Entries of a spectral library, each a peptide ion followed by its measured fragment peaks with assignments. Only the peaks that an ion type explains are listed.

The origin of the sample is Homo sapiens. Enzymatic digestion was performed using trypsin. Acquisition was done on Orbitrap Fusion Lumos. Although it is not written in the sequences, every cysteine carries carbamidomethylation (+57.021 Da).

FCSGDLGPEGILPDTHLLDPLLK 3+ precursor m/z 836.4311
Mz=211.143 relInt=99 ion=internal-LP
Mz=227.102 relInt=86 ion=internal-PE
Mz=260.087 relInt=132 ion=internal-SGD
Mz=260.197 relInt=183 ion=y2
Mz=280.111 relInt=124 ion=a2
Mz=284.124 relInt=216 ion=internal-GPE
Mz=308.106 relInt=432 ion=b2
Mz=324.228 relInt=88 ion=internal-ILP
Mz=397.207 relInt=128 ion=internal-LGPE
Mz=420.118 relInt=135 ion=internal-CSGD
Mz=470.333 relInt=926 ion=y4
Mz=510.291 relInt=96 ion=internal-PEGIL
Mz=549.174 relInt=71 ion=b5-H2O
Mz=564.277 relInt=96 ion=internal-PDTHL
Mz=567.185 relInt=127 ion=b5
Mz=585.359 relInt=102 ion=y5
Mz=631.360 relInt=179 ion=y11^2+
Mz=677.358 relInt=105 ion=internal-PDTHLL
Mz=687.900 relInt=82 ion=y12^2+
Mz=698.443 relInt=113 ion=y6
Mz=737.289 relInt=73 ion=b7
Mz=772.950 relInt=56 ion=y14^2+
Mz=773.454 relInt=67 ion=y14^2+ isotope
Mz=811.527 relInt=135 ion=y7
Mz=885.998 relInt=133 ion=y16^2+
Mz=886.504 relInt=174 ion=y16^2+ isotope
Mz=914.511 relInt=178 ion=y17^2+
Mz=948.584 relInt=87 ion=y8
Mz=1020.416 relInt=76 ion=b10
Mz=1049.628 relInt=110 ion=y9
Mz=1100.587 relInt=68 ion=y21^2+
Mz=1101.089 relInt=115 ion=y21^2+ isotope
Mz=1164.664 relInt=61 ion=y10
Mz=1261.708 relInt=1000 ion=y11
Mz=1374.787 relInt=326 ion=y12
Mz=1544.899 relInt=94 ion=y14
ID confidence: 99%

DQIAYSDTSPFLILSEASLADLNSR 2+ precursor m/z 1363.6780
Mz=244.093 relInt=858 ion=b2
Mz=357.175 relInt=571 ion=b3
Mz=428.214 relInt=556 ion=b4
Mz=489.280 relInt=496 ion=y4
Mz=591.275 relInt=405 ion=b5
Mz=675.343 relInt=439 ion=y6
Mz=875.467 relInt=366 ion=y8
Mz=946.488 relInt=474 ion=y9
Mz=1075.543 relInt=279 ion=y10
Mz=1162.570 relInt=797 ion=y11
Mz=1275.657 relInt=679 ion=y12
Mz=1388.730 relInt=584 ion=y13
Mz=1745.918 relInt=1000 ion=y16
Mz=1832.950 relInt=357 ion=y17
ID confidence: 99%

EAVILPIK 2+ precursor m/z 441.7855
Mz=102.054 relInt=81 ion=a1
Mz=129.102 relInt=126 ion=y1-H2O
Mz=130.085 relInt=111 ion=y1-NH3
Mz=147.112 relInt=273 ion=y1
Mz=173.091 relInt=154 ion=a2
Mz=183.076 relInt=133 ion=b2-H2O
Mz=201.086 relInt=140 ion=b2
Mz=260.197 relInt=98 ion=y2
Mz=282.145 relInt=86 ion=b3-H2O
Mz=324.225 relInt=55 ion=internal-ILP
Mz=357.249 relInt=1000 ion=y3
Mz=395.228 relInt=57 ion=b4-H2O
Mz=470.334 relInt=577 ion=y4
Mz=583.418 relInt=369 ion=y5
Mz=682.484 relInt=170 ion=y6
ID confidence: 99%

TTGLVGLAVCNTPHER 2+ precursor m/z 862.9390
Mz=143.117 relInt=28 ion=internal-GL-CO
Mz=171.112 relInt=24 ion=internal-GL
Mz=175.118 relInt=69 ion=y1
Mz=185.091 relInt=40 ion=b2-H2O
Mz=203.102 relInt=61 ion=b2
Mz=242.113 relInt=183 ion=b3-H2O
Mz=260.123 relInt=137 ion=b3
Mz=270.181 relInt=34 ion=internal-GLV
Mz=272.160 relInt=55 ion=internal-TGL
Mz=304.161 relInt=83 ion=y2
Mz=327.202 relInt=43 ion=internal-GLVG
Mz=341.218 relInt=26 ion=internal-VGLA
Mz=345.212 relInt=195 ion=a4
Mz=355.196 relInt=58 ion=b4-H2O
Mz=371.227 relInt=29 ion=internal-TGLV
Mz=373.207 relInt=216 ion=b4
Mz=444.281 relInt=48 ion=a5
Mz=454.265 relInt=60 ion=b5-H2O
Mz=472.276 relInt=74 ion=b5
Mz=511.290 relInt=67 ion=b6-H2O
Mz=521.247 relInt=20 ion=y4-NH3
Mz=529.298 relInt=35 ion=b6
Mz=538.273 relInt=232 ion=y4
Mz=624.371 relInt=49 ion=b7-H2O
Mz=627.305 relInt=34 ion=y11^2+
Mz=639.318 relInt=54 ion=y5
Mz=642.380 relInt=35 ion=b7
Mz=676.839 relInt=50 ion=y12^2+
Mz=695.410 relInt=34 ion=b8-H2O
Mz=713.418 relInt=34 ion=b8
Mz=753.365 relInt=96 ion=y6
Mz=896.364 relInt=26 ion=y7-NH3
Mz=913.393 relInt=375 ion=y7
Mz=995.434 relInt=28 ion=y8-NH3
Mz=1012.461 relInt=389 ion=y8
Mz=1066.476 relInt=35 ion=y9-NH3
Mz=1083.497 relInt=621 ion=y9
Mz=1196.581 relInt=172 ion=y10
Mz=1236.582 relInt=58 ion=y11-NH3
Mz=1253.603 relInt=1000 ion=y11
Mz=1335.649 relInt=20 ion=y12-NH3
Mz=1352.671 relInt=341 ion=y12
Mz=1522.771 relInt=56 ion=y14
ID confidence: 99%

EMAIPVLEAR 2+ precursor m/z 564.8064
Mz=169.133 relInt=93 ion=internal-PV-CO
Mz=175.119 relInt=49 ion=y1
Mz=197.128 relInt=34 ion=internal-PV
Mz=233.095 relInt=92 ion=a2
Mz=243.079 relInt=35 ion=b2-H2O
Mz=246.156 relInt=60 ion=y2
Mz=261.089 relInt=135 ion=b2
Mz=282.181 relInt=84 ion=internal-AIP
Mz=314.116 relInt=107 ion=b3-H2O
Mz=332.127 relInt=219 ion=b3
Mz=342.705 relInt=81 ion=y6^2+
Mz=488.282 relInt=53 ion=y4
Mz=587.351 relInt=26 ion=y5
Mz=667.376 relInt=39 ion=y6-NH3
Mz=684.403 relInt=1000 ion=y6
Mz=797.488 relInt=74 ion=y7
Mz=868.523 relInt=135 ion=y8
ID confidence: 99%

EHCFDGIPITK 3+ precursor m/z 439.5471
Mz=120.080 relInt=1000 ion=immonium F
Mz=129.102 relInt=447 ion=y1-H2O
Mz=130.086 relInt=167 ion=y1-NH3
Mz=133.043 relInt=79 ion=immonium C(cam)
Mz=147.112 relInt=342 ion=y1
Mz=229.652 relInt=470 ion=y4^2+
Mz=248.160 relInt=688 ion=y2
Mz=249.097 relInt=135 ion=b2-H2O
Mz=267.108 relInt=140 ion=b2
Mz=312.191 relInt=195 ion=internal-PIT
Mz=361.244 relInt=175 ion=y3
Mz=409.128 relInt=134 ion=b3-H2O
Mz=427.138 relInt=126 ion=b3
Mz=458.297 relInt=942 ion=y4
Mz=718.263 relInt=106 ion=a6
Mz=728.242 relInt=124 ion=b6-H2O
Mz=746.254 relInt=540 ion=b6
ID confidence: 99%